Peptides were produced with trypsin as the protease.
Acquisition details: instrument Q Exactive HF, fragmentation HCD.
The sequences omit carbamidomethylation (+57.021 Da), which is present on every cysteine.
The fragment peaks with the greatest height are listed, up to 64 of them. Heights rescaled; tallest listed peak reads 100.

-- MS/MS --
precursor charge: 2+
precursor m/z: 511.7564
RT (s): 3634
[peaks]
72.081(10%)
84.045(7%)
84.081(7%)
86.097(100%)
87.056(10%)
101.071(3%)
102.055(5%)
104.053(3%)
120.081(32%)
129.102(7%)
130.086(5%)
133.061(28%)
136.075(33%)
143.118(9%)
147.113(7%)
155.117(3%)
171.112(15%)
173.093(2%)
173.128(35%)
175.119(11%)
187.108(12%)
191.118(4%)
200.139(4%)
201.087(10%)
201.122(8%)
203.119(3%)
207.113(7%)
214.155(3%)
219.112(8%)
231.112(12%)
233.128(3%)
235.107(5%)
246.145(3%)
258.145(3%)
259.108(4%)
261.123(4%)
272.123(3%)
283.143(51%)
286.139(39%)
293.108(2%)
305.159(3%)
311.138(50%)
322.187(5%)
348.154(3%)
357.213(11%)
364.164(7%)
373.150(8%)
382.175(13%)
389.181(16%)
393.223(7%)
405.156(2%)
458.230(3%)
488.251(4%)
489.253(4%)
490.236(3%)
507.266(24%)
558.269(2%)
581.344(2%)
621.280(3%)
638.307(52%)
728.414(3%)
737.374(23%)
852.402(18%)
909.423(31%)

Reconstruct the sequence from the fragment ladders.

A neutral mass of 1021.498 Da follows from the precursor at m/z 511.7564 with charge 2+.

y series, read from the C-terminus, beginning at water plus a proton (19.018):
y1 175.119: +156.101 = R
y2 322.187: +147.068 = F
y3 393.223: +71.036 = A
y4 507.266: +114.043 = N
y5 638.307: +131.041 = M
y6 737.374: +99.067 = V
y7 852.402: +115.028 = D
y8 909.423: +57.021 = G
From the last y ion up to MH+: 113.08 = L/I

In the b series, reading runs from the N-terminus and begins at a proton (1.007):
b2 171.112: +170.105 = tentatively A + V, or G + L/I, order unknown
b3 286.139: +115.027 = D

We match the spectrum to LGDVMNAFR, calculated mass 1021.502 Da. These steps cannot tell L from I.

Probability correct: 0.99
Labelled peaks:
* 86.10 = Imm-L/I
* 638.31 = y5
* 286.14 = b3
* 120.08 = Imm-F
* 909.42 = y8
* 507.27 = y4
* 737.37 = y6
* 852.40 = y7
* 171.11 = b2
* 175.12 = y1
* 87.06 = Imm-N
* 72.08 = Imm-V
* 143.12 = a2
* 219.11 = internal AF
* 393.22 = y3
* 322.19 = y2
* 489.25 = y4-H2O
* 191.12 = internal AF-CO
* 272.12 = internal GDV
* 490.24 = y4-NH3
* 258.15 = a3
* 104.05 = Imm-M
* 305.16 = y2-NH3
* 621.28 = y5-NH3